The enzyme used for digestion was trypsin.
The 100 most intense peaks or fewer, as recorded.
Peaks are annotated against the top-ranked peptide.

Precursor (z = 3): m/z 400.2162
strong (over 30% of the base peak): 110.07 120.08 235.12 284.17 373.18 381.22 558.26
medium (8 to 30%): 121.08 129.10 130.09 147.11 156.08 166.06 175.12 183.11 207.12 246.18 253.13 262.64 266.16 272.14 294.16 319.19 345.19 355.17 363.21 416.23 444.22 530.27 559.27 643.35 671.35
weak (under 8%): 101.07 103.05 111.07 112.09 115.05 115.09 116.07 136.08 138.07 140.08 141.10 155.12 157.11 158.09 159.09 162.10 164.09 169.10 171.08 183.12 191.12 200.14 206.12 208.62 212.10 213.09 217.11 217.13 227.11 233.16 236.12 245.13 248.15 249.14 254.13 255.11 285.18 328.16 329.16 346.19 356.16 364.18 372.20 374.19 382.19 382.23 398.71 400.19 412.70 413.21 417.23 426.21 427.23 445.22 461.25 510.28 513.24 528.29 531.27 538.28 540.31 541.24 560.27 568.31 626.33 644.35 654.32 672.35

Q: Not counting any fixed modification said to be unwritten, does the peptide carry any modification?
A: No, there is none to report.

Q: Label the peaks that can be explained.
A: y1 +K (147.11), y2 +H (284.17), y3 +P (381.22), y3^2 (191.12), y4 +F (528.29), b2 +RD (272.14), b3 +T (373.18), b4 +A (444.22), b5 +N (558.26), b6 +L (671.35), y1-H2O (129.10), y1-NH3 (130.09), y2-H2O (266.16), y3-H2O (363.21), y4-H2O (510.28), b2-NH3 (255.11), b3-H2O (355.17), b3-NH3 (356.16), b4-H2O (426.21), b5-NH3 (541.24), b6-NH3 (654.32), a3 (345.19), a4 (416.23), a5 (530.27), a6 (643.35), internal PH-CO (207.12), internal FP-CO (217.13), internal PH (235.12), internal FP (245.13), internal FPH (382.19), Imm-H (110.07), Imm-R-NH3 (112.09), Imm-F (120.08), Imm-H M+1 (111.07), Imm-F M+1 (121.08), internal PH M+1 (236.12), y2 M+1 (285.18), a3 M+1 (346.19), b3 M+1 (374.19), y3 M+1 (382.23), a4 M+1 (417.23), b4 M+1 (445.22), a5 M+1 (531.27), b5 M+1 (559.27), a6 M+1 (644.35), b6 M+1 (672.35)

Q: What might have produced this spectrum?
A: RDTANLFPHK 99%

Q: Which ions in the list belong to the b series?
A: b2, b3, b4, b5 and b6.

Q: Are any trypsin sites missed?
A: Missed sites: 1, after R1.